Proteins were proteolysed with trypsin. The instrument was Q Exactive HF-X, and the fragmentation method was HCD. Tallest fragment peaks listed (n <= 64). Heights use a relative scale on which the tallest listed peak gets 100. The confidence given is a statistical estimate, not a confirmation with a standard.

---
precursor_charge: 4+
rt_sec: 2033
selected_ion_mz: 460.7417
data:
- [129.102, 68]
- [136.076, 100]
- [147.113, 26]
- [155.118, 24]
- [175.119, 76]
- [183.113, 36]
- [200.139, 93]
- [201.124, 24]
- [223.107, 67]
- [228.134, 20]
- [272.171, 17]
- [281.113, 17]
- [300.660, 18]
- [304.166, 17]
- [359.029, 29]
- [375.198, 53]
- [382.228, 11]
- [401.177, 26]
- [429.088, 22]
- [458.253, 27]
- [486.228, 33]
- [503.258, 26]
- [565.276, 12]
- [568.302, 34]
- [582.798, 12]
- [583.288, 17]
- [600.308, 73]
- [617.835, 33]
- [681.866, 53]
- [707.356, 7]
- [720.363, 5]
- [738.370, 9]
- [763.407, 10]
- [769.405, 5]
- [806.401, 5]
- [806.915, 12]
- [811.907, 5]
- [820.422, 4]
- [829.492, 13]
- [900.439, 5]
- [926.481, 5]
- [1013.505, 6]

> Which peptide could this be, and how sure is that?
1. NLSYQVHREIPQAER	99%

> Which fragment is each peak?
136.076 [immonium Y], 200.139 [a2], 175.119 [y1], 600.308 [y5], 681.866 [y11²⁺], 375.198 [y3], 183.113 [internal LS-H2O], 568.302 [y9²⁺], 617.835 [y10²⁺], 486.228 [y4-NH3], 503.258 [y4], 201.124 [internal LS], 228.134 [b2], 300.660 [y5²⁺], 304.166 [y2], 583.288 [y5-NH3], 806.915 [y13²⁺], 763.407 [y12²⁺]

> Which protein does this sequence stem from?
Catenin delta-1 (Ctnnd1, P30999), residues 585 to 599 (other genes whose proteins hold it: 2).

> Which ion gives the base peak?
m/z 136.076 is assigned as immonium Y, that is, the immonium ion of tyrosine.